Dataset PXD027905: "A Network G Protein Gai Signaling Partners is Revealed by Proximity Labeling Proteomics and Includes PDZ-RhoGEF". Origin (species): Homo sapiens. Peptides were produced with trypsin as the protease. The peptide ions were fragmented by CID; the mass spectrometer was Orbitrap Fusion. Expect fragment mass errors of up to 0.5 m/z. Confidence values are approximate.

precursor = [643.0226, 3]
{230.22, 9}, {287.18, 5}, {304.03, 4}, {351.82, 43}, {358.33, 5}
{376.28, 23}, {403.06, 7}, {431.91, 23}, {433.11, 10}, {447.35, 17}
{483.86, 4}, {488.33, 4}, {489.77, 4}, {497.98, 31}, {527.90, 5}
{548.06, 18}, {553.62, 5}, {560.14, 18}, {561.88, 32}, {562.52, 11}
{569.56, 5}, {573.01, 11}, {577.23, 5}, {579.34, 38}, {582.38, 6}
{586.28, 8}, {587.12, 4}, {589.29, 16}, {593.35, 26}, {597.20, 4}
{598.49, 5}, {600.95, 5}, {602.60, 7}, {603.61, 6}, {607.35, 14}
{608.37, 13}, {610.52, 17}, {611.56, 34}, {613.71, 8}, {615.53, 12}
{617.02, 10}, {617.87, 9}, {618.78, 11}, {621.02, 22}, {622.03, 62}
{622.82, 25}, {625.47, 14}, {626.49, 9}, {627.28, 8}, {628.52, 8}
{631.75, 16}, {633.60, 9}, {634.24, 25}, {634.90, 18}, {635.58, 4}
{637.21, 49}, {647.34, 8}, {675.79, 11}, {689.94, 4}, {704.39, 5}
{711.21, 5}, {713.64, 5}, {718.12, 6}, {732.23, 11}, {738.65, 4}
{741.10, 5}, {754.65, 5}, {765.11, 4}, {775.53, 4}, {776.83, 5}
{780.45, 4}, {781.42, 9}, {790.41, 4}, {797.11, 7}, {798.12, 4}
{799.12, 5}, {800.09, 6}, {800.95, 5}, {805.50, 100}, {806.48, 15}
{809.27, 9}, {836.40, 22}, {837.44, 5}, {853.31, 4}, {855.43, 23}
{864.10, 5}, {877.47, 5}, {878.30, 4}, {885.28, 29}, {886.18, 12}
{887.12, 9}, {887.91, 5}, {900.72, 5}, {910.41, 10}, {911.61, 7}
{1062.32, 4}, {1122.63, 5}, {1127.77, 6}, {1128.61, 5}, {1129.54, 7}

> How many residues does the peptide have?
Residue count: 10.

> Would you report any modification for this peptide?
Yes, it is modified: a TMT 6/10/11-plex tag on the N-terminus, a TMT 6/10/11-plex tag on K1, carbamidomethylation on C8 and a TMT 6/10/11-plex tag on K10.

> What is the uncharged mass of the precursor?
The value is 1926.046 Da, the product of (m/z − 1.00728) and 3.

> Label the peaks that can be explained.
376.28 = y1 +K[TMT6plex]; 447.35 = y2 +A; 607.35 = y3 +C[Carbamidomethyl]; 805.50 = y5 +PT; 613.71 = y8^2+ +YEQ; 351.82 = b2^2+ +[TMT6plex]-K[TMT6plex]D; 497.98 = b4^2+ +YE; 1122.63 = b5 +Q; 561.88 = b5^2+; 610.52 = b6^2+ +P; 741.10 = b8^2+ +TC[Carbamidomethyl]; 358.33 = y1-H2O; 589.29 = y3-H2O; 637.21 = prec-H2O^3+; 806.48 = y5 M+1

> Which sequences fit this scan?
- [TMT6plex]-K[TMT6plex]DYEQPTC[Carbamidomethyl]AK[TMT6plex]	0.99

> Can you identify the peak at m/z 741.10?
m/z 741.10 = b8^2+; the first 8 residues (KDYEQPTC), charge 2+.

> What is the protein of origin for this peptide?
Protein TASOR (TASOR, Q9UK61), residues 823 to 832.

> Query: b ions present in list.
b2, b4, b5, b6 and b8.